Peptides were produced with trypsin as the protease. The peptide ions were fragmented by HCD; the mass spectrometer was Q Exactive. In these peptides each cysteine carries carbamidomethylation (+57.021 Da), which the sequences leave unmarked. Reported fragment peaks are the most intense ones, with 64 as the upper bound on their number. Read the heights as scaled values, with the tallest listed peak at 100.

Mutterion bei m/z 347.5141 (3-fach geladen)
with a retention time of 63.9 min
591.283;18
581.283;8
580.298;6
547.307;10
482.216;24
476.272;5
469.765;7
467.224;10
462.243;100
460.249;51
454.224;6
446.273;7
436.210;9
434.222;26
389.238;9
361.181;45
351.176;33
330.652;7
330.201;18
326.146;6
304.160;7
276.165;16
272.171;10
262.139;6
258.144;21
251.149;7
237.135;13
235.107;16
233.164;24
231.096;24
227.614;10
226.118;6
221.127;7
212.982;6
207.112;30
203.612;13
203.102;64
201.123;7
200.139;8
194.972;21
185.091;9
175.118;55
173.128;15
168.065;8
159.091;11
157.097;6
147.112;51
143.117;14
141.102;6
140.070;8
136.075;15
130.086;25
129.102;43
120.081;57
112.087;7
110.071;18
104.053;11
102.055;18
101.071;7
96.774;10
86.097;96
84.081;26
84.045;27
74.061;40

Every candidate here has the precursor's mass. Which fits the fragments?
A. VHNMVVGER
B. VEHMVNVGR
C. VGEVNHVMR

Answer: A, VHNMVVGER.

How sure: 99%
Ions assigned: immonium E-18 84.05; immonium E 102.06; immonium M 104.05; immonium H 110.07; immonium R-17 112.09; y1 175.12; b2 237.14; y2 304.16; b3 351.18; y3 361.18; a4 454.22; y4 460.25; b4 482.22; b5 581.28